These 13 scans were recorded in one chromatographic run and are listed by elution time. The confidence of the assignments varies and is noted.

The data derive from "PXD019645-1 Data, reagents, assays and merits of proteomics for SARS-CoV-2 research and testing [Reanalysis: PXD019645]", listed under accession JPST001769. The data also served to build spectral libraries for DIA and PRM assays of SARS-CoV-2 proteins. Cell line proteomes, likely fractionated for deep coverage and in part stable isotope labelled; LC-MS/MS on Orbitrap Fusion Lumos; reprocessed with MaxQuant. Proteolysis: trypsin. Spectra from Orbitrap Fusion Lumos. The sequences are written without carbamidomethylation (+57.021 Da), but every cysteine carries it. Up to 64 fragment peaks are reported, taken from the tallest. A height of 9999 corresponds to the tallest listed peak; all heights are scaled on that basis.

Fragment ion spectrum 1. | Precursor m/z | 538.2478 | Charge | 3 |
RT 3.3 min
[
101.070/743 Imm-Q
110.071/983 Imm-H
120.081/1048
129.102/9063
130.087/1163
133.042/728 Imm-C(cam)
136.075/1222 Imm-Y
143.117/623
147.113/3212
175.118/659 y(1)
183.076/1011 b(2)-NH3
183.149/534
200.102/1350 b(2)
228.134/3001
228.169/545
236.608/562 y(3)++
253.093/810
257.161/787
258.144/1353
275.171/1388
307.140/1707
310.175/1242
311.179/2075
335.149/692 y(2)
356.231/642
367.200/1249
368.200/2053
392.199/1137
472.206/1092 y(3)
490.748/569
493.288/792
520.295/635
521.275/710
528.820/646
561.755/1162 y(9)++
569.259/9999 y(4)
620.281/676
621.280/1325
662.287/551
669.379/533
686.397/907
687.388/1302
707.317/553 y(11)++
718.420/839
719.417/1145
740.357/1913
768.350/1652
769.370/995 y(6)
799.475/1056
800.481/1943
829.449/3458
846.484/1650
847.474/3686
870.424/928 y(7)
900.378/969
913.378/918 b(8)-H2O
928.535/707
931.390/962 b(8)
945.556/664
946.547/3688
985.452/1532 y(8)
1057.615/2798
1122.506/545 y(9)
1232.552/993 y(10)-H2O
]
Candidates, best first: {"AQYQHDTSLPHCR": "firm, 99%"}
Error: +0.2 ppm | Explained intensity: 29%

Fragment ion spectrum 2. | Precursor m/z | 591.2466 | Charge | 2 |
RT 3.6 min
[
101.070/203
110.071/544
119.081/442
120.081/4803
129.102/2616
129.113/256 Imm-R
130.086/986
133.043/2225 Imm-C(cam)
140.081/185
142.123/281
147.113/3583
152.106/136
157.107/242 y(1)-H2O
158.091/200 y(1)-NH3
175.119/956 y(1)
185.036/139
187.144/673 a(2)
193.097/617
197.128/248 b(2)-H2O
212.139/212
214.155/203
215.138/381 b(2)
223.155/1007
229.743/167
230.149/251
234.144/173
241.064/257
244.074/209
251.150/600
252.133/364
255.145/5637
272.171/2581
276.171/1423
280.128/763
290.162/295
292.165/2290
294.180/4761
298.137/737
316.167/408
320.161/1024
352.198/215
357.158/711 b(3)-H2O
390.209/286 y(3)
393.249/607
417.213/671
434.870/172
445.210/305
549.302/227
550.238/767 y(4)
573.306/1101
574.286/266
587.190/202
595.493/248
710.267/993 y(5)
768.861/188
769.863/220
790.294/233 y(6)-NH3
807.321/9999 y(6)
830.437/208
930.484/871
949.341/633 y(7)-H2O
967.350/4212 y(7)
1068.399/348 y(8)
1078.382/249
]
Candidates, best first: {"LTCPCCNTR": "firm, 99%"}
Error: -0.1 ppm | Explained intensity: 35%

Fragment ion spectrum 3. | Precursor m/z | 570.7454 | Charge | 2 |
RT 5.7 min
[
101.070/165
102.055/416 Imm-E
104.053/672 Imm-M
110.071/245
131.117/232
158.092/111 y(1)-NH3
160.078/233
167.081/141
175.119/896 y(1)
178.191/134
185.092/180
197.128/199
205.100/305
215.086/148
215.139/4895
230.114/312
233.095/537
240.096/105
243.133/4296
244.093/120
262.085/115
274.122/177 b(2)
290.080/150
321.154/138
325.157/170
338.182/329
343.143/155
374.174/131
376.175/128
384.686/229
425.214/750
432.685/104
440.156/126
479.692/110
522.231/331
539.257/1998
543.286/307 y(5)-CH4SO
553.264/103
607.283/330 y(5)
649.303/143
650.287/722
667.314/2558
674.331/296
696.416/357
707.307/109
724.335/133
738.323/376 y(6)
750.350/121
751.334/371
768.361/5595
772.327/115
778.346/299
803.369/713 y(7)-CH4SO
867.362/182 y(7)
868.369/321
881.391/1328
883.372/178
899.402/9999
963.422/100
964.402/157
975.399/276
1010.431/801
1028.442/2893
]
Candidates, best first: {"ICEMGEVM(+15.99)R": "tentative, 55%", "ICEM(+15.99)GEVMR": "speculative, 35%"}
Localization is not certain.

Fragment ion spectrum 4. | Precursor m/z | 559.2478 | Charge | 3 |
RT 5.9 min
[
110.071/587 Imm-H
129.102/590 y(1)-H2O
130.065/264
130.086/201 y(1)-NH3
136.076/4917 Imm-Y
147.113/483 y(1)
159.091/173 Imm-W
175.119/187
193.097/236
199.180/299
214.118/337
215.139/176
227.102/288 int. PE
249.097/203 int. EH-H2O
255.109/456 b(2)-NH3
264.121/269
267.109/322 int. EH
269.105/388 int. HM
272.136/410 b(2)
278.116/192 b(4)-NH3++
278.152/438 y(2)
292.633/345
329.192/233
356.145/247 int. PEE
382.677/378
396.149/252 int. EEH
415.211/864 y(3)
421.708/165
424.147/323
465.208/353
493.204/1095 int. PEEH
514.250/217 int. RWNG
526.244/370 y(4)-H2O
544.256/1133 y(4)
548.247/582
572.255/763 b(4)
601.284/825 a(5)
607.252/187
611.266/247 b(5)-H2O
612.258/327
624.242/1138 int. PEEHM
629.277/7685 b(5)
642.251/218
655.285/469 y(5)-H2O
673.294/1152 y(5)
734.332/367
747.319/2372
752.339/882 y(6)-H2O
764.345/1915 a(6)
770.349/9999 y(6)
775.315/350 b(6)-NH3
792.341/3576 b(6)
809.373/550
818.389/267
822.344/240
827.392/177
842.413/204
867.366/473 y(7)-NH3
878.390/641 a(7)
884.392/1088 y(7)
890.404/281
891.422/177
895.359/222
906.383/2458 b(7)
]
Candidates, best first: {"DRWNGYNPEEHMK": "firm, 99%"}
Error: +0.4 ppm | Explained intensity: 83%

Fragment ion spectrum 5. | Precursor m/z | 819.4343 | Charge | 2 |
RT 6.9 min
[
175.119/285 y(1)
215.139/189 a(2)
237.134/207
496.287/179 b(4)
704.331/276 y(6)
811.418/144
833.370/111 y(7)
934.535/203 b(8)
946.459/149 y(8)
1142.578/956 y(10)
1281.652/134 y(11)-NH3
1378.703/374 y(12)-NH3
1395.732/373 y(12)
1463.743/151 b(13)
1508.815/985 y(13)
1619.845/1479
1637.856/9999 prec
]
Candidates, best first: {"ELPRPVLEGQQSER": "firm, 99%"}
Error: +0.5 ppm | Explained intensity: 89%

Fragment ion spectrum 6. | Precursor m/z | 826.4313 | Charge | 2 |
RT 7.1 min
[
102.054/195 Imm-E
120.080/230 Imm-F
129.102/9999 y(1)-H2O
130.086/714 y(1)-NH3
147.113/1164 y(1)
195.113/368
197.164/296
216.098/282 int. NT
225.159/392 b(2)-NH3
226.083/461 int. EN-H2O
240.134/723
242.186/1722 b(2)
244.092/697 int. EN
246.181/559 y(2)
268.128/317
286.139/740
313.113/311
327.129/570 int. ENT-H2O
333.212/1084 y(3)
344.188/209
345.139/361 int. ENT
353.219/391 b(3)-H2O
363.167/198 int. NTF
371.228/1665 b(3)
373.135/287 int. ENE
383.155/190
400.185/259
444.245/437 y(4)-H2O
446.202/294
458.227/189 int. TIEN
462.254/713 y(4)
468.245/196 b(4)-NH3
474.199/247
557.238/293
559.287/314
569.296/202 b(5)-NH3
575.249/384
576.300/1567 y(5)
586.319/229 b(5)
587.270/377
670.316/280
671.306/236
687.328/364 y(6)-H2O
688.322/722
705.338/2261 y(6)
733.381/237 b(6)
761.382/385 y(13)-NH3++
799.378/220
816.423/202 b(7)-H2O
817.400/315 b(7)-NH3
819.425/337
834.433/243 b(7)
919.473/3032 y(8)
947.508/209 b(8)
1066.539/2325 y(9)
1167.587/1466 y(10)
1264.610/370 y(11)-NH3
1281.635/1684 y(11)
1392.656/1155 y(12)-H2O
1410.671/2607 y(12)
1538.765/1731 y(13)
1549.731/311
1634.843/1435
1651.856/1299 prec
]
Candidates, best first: {"LKENTFTIENESVK": "firm, 99%"}
Error: +1.0 ppm | Explained intensity: 83%

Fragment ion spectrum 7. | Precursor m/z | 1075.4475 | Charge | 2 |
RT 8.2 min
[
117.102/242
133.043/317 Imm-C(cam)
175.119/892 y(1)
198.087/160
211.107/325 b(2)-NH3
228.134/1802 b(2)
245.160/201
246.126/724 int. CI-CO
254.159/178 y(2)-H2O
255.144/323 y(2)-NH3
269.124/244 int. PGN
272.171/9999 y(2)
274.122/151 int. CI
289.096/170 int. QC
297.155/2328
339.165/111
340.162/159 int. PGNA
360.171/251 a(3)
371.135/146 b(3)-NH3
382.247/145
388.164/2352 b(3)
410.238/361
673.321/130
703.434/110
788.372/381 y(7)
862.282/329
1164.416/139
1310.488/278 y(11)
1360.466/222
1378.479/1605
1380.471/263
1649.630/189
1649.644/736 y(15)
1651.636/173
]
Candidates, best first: {"VQCIPGNASCCDCGLADPR": "good, 90%"}
Error: -0.2 ppm | Explained intensity: 74%

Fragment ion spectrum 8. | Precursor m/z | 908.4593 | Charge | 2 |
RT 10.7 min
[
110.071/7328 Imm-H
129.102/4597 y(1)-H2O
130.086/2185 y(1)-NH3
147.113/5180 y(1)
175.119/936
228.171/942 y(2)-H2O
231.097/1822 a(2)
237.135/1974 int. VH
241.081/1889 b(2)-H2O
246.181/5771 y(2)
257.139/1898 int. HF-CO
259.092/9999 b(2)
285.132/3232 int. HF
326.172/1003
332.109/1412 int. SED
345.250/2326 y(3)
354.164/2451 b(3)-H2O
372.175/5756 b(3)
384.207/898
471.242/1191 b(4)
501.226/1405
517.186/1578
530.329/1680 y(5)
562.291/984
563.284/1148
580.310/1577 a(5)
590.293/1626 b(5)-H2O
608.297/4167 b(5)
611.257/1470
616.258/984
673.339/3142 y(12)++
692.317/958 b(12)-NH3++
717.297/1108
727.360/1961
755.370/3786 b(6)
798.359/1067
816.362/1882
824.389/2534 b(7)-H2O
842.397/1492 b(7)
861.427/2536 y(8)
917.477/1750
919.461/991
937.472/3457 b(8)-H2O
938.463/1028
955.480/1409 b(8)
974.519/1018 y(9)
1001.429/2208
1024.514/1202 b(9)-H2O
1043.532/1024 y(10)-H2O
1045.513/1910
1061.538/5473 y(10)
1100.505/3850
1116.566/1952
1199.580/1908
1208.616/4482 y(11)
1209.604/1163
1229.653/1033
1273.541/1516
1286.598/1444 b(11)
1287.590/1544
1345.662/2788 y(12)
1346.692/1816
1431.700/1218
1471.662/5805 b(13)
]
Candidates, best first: {"EEIVHFSISEDNAVVK": "firm, 99%"}
Error: -0.5 ppm | Explained intensity: 73%

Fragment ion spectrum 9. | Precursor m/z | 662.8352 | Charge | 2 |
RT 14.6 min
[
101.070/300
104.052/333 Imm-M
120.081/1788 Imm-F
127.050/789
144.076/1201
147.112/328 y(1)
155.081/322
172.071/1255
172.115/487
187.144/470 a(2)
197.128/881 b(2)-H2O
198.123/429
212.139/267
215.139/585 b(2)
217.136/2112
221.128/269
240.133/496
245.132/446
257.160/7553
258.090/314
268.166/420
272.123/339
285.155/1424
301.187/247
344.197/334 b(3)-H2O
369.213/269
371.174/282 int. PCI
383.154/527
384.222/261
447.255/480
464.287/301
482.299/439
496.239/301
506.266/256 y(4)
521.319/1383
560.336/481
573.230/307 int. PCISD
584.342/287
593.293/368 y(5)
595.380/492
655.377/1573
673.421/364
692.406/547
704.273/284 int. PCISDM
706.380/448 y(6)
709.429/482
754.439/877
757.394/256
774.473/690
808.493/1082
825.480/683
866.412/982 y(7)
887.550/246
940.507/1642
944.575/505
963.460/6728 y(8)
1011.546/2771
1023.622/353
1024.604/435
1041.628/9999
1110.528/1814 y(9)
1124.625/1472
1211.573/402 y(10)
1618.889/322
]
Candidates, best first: {"ITFPCISDMIK": "firm, 99%"}
Error: -0.6 ppm | Explained intensity: 26%

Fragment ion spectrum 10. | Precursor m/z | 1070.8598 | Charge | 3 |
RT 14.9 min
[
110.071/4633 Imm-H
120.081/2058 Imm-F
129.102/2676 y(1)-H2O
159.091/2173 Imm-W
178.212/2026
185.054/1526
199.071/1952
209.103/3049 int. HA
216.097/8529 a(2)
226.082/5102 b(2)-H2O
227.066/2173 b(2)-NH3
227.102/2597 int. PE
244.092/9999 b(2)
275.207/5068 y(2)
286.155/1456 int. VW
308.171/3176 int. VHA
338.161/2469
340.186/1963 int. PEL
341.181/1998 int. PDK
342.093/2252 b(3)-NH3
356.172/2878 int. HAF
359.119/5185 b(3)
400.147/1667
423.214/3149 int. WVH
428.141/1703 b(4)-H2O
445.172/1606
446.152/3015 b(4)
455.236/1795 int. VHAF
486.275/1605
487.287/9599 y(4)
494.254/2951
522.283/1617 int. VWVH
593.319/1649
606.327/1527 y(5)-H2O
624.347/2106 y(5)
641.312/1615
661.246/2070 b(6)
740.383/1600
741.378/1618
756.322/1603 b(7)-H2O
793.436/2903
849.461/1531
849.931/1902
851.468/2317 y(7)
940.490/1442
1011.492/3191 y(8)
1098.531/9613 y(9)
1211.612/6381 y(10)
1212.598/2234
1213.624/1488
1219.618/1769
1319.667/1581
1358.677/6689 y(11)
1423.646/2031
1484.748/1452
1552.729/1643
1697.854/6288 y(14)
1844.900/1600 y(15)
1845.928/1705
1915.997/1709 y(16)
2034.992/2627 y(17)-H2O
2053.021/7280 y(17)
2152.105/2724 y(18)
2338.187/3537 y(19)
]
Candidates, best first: {"NEDSQSIVWVHAFPELFLSCLNHPDKK": "firm, 99%"}
Error: -0.9 ppm | Explained intensity: 77%

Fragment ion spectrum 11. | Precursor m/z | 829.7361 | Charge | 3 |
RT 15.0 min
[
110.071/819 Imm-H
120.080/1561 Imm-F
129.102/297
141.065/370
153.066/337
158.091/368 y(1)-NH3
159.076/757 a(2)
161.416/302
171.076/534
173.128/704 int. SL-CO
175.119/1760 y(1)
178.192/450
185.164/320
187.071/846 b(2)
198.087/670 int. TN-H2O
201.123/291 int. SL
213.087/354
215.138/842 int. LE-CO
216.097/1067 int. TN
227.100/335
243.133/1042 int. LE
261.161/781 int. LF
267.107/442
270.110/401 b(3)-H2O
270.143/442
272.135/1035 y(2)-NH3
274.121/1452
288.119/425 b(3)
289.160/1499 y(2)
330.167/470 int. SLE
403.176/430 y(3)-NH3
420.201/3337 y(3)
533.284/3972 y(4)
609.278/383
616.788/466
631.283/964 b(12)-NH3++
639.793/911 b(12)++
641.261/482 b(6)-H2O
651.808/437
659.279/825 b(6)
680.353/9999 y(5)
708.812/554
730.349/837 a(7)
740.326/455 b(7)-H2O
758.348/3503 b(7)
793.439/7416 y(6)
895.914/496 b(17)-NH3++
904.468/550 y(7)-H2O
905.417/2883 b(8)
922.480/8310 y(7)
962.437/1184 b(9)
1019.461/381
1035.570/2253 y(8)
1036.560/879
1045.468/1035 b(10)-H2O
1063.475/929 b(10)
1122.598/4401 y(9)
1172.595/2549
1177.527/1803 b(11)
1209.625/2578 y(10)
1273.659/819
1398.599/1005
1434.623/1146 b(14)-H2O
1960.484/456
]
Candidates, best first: {"GETFSHVFGTNTSSLELFLMNR": "firm, 99%"}
Error: -1.4 ppm | Explained intensity: 85%

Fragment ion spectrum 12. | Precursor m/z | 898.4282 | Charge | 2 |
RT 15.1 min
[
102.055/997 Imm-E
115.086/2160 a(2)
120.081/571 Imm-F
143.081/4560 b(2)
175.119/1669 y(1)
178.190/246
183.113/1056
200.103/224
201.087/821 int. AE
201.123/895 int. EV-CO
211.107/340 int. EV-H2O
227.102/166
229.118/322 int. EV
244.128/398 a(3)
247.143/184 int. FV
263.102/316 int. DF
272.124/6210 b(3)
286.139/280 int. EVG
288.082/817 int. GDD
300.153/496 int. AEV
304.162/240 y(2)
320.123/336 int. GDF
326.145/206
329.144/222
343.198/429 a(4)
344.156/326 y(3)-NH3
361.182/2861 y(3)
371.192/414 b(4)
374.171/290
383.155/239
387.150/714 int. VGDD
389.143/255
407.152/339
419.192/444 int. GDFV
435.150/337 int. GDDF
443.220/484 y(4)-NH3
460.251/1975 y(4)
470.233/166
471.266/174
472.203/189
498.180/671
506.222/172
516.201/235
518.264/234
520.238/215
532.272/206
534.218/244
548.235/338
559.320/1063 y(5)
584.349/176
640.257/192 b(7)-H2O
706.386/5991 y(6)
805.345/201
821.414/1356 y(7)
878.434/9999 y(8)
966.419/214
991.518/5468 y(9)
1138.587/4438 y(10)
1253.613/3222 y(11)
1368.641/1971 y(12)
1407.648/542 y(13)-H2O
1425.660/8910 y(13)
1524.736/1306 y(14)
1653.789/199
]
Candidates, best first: {"AAEVGDDFLGDFVVGER": "firm, 99%"}
Error: -0.3 ppm | Explained intensity: 91%

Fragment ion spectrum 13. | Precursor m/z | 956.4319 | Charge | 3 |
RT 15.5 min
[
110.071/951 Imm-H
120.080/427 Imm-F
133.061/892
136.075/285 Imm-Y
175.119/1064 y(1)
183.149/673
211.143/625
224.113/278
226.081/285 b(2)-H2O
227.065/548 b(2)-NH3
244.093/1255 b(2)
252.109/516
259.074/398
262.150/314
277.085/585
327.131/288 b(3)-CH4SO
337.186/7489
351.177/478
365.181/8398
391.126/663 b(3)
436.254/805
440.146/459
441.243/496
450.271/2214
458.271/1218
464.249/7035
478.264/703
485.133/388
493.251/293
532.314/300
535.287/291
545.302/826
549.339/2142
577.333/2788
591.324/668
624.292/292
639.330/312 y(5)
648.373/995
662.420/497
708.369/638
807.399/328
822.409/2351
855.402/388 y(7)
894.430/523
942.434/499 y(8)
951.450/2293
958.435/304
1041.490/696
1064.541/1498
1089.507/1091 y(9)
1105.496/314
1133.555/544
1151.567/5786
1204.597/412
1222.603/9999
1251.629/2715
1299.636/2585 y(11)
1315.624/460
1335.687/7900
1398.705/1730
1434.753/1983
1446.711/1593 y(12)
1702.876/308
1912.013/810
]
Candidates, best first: {"DQM(+15.99)EYM(+15.99)LQNHVFPLFSSELGYMR": "good, 90%"}
Error: -0.9 ppm | Explained intensity: 13%